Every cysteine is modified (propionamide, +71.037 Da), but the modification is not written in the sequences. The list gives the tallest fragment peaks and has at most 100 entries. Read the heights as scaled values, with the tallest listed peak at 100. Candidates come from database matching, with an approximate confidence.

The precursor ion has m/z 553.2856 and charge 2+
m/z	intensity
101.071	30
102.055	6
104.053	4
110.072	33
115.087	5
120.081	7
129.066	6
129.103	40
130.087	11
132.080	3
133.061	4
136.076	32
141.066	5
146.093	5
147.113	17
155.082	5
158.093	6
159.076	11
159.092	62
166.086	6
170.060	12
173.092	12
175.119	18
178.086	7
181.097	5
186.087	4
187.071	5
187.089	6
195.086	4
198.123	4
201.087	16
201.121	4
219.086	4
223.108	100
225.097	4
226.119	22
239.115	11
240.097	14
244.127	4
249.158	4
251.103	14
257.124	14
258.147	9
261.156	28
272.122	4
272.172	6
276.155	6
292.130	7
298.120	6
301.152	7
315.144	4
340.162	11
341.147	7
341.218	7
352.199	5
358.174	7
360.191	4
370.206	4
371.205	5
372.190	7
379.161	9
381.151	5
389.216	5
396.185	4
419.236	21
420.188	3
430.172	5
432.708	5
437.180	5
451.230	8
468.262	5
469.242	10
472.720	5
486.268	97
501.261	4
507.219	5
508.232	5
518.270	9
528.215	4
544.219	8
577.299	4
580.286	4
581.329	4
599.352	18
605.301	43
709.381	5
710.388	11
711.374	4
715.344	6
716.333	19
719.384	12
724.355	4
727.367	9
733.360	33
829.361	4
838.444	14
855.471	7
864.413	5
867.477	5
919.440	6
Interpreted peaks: imm. Q = 101.071, y1-H2O+ = 129.103, y1-NH3+ = 130.087, imm. Y = 136.076, y1+ = 147.113, a2+ = 223.108, y2-NH3+ = 244.127, b2+ = 251.103, y2+ = 261.156, internal PQN = 340.162, y3-H2O+ = 371.205, y3-NH3+ = 372.190, b3+ = 379.161, y3+ = 389.216, internal YQQ = 420.188, y4-NH3+ = 469.242, y4+ = 486.268, y8-NH3++ = 501.261, b4+ = 507.219, y5+ = 599.352, y6-NH3+ = 710.388, y7-NH3+ = 838.444, y7+ = 855.471
Shortlist: {"SYQQLPQNK": "99%"}
Mods: none
Formula: C48H76N14O16
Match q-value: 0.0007
Measured neutral mass: 1104.557 Da
Stretches of unproven order: S1-Y2

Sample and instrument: The protease used was trypsin. What were the spectra measured on? Q Exactive.